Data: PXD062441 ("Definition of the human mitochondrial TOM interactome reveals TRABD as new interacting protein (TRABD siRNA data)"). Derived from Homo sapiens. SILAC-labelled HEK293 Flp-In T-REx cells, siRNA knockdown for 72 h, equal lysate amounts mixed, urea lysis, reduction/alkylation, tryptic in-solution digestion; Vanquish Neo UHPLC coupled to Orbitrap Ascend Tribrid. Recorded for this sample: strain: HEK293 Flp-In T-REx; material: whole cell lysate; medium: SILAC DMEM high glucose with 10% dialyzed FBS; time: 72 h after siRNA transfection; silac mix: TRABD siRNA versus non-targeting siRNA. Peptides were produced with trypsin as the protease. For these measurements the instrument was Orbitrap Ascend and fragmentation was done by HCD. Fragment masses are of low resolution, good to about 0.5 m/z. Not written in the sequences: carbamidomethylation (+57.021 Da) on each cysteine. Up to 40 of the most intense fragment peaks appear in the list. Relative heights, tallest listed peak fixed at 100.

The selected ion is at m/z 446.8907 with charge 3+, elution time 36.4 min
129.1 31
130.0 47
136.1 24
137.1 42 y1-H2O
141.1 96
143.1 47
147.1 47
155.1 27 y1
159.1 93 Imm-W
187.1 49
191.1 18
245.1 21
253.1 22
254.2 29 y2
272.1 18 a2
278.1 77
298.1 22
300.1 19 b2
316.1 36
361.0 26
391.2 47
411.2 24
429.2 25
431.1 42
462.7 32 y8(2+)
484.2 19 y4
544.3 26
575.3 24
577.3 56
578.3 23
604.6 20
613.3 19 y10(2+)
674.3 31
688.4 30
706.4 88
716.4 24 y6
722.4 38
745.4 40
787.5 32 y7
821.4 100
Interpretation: LWDHATMTEVK(+8.01) (confidence 0.99)
PTMs: a heavy SILAC label on K11
Precursor error: -2.0 ppm
Intensity explained: 23%
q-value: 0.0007
From protein: Serine-threonine kinase receptor-associated protein (STRAP, Q9Y3F4)
Order not shown by the fragments: T6-M7, T8-E9